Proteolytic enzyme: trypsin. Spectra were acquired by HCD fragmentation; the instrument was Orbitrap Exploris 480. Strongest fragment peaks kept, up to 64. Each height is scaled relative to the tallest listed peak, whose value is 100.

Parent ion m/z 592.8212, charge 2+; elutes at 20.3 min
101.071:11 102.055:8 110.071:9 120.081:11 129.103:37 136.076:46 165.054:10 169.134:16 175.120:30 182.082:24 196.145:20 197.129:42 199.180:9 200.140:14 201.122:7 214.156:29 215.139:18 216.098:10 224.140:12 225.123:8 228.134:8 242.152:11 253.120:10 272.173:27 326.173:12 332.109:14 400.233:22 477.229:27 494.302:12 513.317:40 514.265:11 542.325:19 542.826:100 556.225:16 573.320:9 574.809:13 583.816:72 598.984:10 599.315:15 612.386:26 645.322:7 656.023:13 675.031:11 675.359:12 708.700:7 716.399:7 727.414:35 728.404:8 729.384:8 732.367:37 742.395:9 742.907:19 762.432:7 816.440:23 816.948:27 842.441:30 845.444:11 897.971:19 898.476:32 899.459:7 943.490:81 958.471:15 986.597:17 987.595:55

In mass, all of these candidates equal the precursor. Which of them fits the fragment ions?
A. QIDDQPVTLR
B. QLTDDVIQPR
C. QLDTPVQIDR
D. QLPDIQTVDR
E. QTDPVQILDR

Candidate B. Matched b and y ions per candidate: 3 for A, 9 for B, 4 for C, 3 for D and 1 for E.

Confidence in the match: 0.99
Explained peaks:
175.120	y1
272.173	y2
400.233	y3
513.317	y4
612.386	y5
727.414	y6
842.441	y7
943.490	y8
242.152	b2
224.140	b2-H2O
225.123	b2-NH3
326.173	b3-NH3
556.225	b5-NH3
101.071	a1
214.156	a2
583.816	precursor-H2O++
332.109	internal-TDD